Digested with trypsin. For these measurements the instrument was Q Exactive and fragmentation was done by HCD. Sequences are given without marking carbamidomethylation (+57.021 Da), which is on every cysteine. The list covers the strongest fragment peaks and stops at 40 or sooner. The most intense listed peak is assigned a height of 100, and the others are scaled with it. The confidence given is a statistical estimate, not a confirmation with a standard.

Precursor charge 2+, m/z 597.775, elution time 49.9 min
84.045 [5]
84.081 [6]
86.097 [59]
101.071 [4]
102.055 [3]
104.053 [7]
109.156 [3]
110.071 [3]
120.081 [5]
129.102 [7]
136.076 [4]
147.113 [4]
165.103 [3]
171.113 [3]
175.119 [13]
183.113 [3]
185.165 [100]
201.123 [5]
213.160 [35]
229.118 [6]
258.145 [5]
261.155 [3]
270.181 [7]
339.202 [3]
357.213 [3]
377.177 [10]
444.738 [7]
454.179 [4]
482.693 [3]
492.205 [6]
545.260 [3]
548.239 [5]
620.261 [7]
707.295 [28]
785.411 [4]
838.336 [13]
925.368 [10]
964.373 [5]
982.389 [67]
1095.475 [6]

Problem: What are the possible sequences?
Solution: {"VLGSMSQDSDR": "99%"}

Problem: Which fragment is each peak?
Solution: 175.119 [y1 +R], 377.177 [y3 +SD], 492.205 [y4 +D], 620.261 [y5 +Q], 707.295 [y6 +S], 838.336 [y7 +M], 925.368 [y8 +S], 982.389 [y9 +G], 1095.475 [y10 +L], 548.239 [y10^2], 213.160 [b2 +VL], 270.181 [b3 +G], 357.213 [b4 +S], 454.179 [y8-H2O^2], 964.373 [y9-H2O], 482.693 [y9-H2O^2], 339.202 [b4-H2O], 185.165 [a2], 171.113 [int LG], 258.145 [int LGS], 84.045 [imm(Q-NH3)], 86.097 [imm(L/I)], 101.071 [imm(Q)], 104.053 [imm(M)]